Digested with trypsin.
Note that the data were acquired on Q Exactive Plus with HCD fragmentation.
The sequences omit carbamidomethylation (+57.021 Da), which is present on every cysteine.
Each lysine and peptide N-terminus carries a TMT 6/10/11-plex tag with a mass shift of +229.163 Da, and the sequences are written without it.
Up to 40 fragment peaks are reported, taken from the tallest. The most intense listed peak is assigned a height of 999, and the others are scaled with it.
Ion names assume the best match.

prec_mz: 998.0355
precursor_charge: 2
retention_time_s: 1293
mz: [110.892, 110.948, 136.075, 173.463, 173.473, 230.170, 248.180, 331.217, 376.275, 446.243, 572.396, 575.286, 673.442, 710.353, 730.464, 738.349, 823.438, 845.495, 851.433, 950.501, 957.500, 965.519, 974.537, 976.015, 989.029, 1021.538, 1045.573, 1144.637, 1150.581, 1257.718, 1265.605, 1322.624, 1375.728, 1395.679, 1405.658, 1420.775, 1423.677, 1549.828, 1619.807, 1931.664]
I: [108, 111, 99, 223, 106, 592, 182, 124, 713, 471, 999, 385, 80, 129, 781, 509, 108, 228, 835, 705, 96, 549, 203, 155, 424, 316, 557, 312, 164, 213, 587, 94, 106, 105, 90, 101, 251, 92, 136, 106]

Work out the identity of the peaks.
376.275 (y1 +K) | 572.396 (y3 +PV) | 673.442 (y4 +T) | 730.464 (y5 +G) | 845.495 (y6 +D) | 974.537 (y7 +E) | 1045.573 (y8 +A) | 1144.637 (y9 +V) | 1257.718 (y10 +L) | 1420.775 (y11 +Y) | 1549.828 (y12 +E) | 331.217 (b1 +T) | 446.243 (b2 +D) | 575.286 (b3 +E) | 738.349 (b4 +Y) | 851.433 (b5 +L) | 950.501 (b6 +V) | 1021.538 (b7 +A) | 1150.581 (b8 +E) | 1265.605 (b9 +D) | 1322.624 (b10 +G) | 1423.677 (b11 +T) | 1619.807 (b13 +PV) | 957.500 (y7-17) | 1405.658 (b11-18) | 710.353 (a4) | 823.438 (a5) | 1395.679 (a11) | 989.029 (prec-18^2+) | 136.075 (immonium Y) | 230.170 (tag ion)

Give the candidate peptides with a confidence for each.
TDEYLVAEDGTPVK
Posterior probability: 99%

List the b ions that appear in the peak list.
b1, b2, b3, b4, b5, b6, b7, b8, b9, b10, b11 and b13.